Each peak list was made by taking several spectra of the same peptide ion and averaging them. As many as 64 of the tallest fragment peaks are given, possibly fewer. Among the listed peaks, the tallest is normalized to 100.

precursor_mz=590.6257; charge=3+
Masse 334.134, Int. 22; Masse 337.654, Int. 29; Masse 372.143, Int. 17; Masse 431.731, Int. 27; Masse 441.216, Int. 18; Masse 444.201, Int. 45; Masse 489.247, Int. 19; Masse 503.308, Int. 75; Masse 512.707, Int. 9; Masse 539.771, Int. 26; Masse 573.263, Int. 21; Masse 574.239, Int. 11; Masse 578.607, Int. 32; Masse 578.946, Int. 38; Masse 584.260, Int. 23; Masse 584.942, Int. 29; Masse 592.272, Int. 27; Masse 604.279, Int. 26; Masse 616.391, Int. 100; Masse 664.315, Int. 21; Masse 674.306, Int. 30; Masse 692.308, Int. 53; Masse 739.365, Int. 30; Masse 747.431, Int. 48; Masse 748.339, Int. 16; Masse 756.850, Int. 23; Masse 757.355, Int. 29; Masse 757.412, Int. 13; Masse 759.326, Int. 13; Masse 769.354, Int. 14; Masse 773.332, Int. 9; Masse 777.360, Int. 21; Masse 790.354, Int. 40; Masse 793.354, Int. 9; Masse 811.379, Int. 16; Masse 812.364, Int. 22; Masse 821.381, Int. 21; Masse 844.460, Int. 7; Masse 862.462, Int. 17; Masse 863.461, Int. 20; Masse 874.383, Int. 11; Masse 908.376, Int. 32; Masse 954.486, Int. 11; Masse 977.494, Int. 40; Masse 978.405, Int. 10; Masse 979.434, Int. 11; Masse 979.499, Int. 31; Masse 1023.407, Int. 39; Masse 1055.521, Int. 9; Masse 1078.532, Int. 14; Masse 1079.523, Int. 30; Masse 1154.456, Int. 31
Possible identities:
  KEADFTTDDMILDKK (99%)
Chemical formula: C76H124N18O28S; Theoretical neutral mass: 1768.8553 Da; Explained intensity: 64%; Bonds covered: 11 of 14
Peak annotations:
  503.31 y4
  616.39 y5
  747.43 y6
  862.46 y7
  431.73 y7(2+)
  977.49 y8
  489.25 y8(2+)
  1078.53 y9
  539.77 y9(2+)
  756.85 y13(2+)
  821.38 y14(2+)
  444.20 b4
  692.31 b6
  793.35 b7
  908.38 b8
  1023.41 b9
  1154.46 b10
  748.34 b13(2+)
  812.36 b14(2+)
  844.46 y7-H2O
  573.26 b5-H2O
  574.24 b5-NH3
  674.31 b6-H2O
  337.65 b6-H2O(2+)
  664.32 a6
  584.94 precursor-NH3(3+)
  334.13 int. ADF
  757.36 y13(2+)+i

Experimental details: Sample organism: Zea mays. MS/MS fragmentation: CID.